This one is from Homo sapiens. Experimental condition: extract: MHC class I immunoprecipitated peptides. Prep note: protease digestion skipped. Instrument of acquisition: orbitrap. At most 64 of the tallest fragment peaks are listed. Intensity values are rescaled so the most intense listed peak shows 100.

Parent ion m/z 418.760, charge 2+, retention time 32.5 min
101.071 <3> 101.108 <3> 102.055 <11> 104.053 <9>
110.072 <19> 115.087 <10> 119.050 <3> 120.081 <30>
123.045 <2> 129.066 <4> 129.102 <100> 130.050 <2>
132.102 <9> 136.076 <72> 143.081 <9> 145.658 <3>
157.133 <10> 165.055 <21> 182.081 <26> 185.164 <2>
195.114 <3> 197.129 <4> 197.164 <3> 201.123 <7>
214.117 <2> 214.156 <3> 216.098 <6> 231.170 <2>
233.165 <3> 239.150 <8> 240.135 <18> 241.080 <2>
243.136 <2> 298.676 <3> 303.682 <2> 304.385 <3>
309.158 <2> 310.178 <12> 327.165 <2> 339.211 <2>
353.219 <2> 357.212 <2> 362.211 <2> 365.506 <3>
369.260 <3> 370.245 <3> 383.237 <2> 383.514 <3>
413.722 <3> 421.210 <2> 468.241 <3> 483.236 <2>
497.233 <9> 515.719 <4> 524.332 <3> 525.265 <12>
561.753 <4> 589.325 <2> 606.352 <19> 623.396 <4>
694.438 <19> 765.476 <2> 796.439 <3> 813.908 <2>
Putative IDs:
- AAAVRHVL | confident, 99%
Calculated mass: 835.5028 Da; Protein match: Protein HGH1 homolog (HGH1, Q9BTY7); Protein positions: 39-46; Measured neutral mass: 835.505 Da
Peak assignments: 132.102 y1, 231.170 y2, 524.332 y4, 623.396 y5, 694.438 y6, 765.476 y7, 383.237 y7++, 143.081 b2, 214.117 b3, 606.352 b6, 303.682 b6++, 339.211 y6-NH3++, 589.325 b6-NH3, 115.087 a2, 110.072 imm(H)